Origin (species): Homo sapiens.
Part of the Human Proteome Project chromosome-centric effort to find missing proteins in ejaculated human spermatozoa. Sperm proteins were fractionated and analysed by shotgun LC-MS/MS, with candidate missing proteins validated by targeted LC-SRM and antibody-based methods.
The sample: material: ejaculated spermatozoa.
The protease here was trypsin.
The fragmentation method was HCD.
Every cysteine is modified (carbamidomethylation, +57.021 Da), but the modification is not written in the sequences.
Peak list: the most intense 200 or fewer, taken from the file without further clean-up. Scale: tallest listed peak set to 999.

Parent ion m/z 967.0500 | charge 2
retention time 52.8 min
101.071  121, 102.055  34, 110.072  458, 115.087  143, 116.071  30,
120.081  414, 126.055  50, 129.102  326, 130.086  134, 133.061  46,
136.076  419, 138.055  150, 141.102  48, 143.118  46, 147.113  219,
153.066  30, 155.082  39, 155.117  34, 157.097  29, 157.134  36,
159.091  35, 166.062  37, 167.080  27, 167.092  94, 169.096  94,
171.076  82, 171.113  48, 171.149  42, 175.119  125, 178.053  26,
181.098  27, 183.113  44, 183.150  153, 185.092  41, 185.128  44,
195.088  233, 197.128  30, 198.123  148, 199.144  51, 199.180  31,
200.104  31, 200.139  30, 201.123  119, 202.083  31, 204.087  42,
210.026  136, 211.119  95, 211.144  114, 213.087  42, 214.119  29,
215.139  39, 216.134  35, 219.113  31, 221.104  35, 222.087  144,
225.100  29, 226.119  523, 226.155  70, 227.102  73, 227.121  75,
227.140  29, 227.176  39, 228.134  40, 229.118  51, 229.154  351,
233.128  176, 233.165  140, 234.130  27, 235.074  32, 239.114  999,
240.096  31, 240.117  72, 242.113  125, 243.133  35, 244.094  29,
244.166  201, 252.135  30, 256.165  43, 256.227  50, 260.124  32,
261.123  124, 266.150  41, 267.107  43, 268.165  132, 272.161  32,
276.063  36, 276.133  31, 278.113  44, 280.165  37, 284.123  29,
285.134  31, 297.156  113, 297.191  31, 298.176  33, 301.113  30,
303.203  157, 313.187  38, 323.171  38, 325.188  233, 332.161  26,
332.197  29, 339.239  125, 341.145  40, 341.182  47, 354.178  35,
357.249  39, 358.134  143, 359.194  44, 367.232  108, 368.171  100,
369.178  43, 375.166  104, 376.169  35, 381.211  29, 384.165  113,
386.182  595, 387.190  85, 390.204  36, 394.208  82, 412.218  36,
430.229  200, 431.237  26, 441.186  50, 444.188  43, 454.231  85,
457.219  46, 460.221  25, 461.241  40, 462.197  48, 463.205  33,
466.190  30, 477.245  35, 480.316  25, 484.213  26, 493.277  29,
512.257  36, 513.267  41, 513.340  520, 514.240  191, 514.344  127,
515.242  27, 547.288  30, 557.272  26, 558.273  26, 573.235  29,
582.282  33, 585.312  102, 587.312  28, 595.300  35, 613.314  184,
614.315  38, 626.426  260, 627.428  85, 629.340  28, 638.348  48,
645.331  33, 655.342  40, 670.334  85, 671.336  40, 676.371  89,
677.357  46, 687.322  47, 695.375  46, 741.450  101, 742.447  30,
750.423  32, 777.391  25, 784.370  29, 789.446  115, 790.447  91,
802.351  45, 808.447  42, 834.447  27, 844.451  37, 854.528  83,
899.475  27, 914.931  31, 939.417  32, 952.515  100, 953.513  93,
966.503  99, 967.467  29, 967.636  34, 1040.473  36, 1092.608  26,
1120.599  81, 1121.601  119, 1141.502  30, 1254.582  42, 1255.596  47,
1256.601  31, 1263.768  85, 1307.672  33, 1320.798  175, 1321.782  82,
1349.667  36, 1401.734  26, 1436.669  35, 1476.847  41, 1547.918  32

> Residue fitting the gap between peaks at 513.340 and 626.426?
The separation is 113.086, consistent with leucine or isoleucine (L/I) at residue mass 113.084.

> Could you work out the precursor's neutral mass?
First m/z − 1.00728, then × 2: 1932.085 Da.

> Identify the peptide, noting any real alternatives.
THFAGVGPAQLLDLPLGVK
Reliability: high, 99%
Not ruled out: none in contention

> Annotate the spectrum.
101.071: imm Q
110.072: imm H
120.081: imm F
129.102: y1-H2O
130.086: y1-NH3
141.102: int(PA-CO)
143.118: int(LG-CO)
147.113: y1
155.082: int(GP)
157.097: int(GV)
169.096: int(PA)
171.113: int(LG)
183.150: int(LP-CO)
199.180: int(LL-CO)
200.104: int(AQ)
201.123: int(LD-CO)
211.119: a2
211.144: int(LP)
214.119: int(GVG)
219.113: int(FA)
221.104: b2-H2O
226.119: int(GPA)
227.121: int(GPA) isotope
227.176: int(LL)
228.134: int(AGV)
229.118: int(LD)
229.154: y2-NH3
239.114: b2
240.117: b2 isotope
268.165: int(PLG)
276.133: int(FAG)
285.134: int(HF)
297.156: int(PAQ)
303.203: y3
313.187: int(AQL)
325.188: int(VGPA)
354.178: int(GPAQ)
367.232: int(PLGV)
368.171: b3-H2O
386.182: b3
457.219: b4
513.340: y5
514.240: b5
514.344: y5 isotope
515.242: b5 isotope
585.312: a6
595.300: b6-H2O
613.314: b6
614.315: b6 isotope
626.426: y6
627.428: y6 isotope
638.348: int(PAQLLD)
645.331: b13-H2O++
670.334: b7
671.336: b7 isotope
741.450: y7
742.447: y7 isotope
854.528: y8
1263.768: y12
1307.672: b13
1320.798: y13
1547.918: y16